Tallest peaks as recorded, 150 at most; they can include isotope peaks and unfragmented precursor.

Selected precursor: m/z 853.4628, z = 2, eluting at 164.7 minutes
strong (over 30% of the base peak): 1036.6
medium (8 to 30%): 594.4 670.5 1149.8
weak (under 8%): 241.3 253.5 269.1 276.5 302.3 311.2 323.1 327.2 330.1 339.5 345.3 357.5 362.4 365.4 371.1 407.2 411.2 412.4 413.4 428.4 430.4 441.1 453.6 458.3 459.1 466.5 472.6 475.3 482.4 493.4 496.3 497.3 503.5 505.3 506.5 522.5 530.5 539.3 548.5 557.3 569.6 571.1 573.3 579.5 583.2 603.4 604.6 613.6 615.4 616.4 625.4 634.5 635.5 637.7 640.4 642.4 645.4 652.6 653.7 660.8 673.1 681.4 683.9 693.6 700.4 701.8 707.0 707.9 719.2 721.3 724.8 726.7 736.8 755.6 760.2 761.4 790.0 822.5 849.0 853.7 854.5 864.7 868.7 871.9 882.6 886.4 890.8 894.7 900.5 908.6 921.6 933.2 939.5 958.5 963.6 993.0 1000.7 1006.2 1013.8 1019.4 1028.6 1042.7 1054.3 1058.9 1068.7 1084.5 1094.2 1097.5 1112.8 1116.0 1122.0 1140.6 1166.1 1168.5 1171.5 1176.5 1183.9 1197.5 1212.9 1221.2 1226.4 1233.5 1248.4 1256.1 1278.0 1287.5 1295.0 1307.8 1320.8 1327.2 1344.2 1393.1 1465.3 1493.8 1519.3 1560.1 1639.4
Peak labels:
y3 +SQK 362.4
y5 +TM 594.4
y6 +V 693.6
y8 +VF 939.5
y9 +P 1036.6
y10 +I 1149.8
b6 670.5
b10 1112.8
y3-NH3 345.3
b5-H2O 539.3
b6-H2O 652.6
b6-H2O iso1 653.7
Peptide candidates:
- VITDQIPVFVTMSQK (99%)
Mods: none | Monoisotopic mass: 1704.9120 Da | Error: -0.6 ppm | Matched intensity: 50% | Species: Mus musculus

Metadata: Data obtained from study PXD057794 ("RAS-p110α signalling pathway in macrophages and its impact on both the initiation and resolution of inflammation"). Sample: Mus musculus. Sample conditions: material: culture supernatant (secretome). Digested with trypsin. Spectrometer: Q Exactive. Fragments were measured at unit resolution, so match them within 0.5 m/z.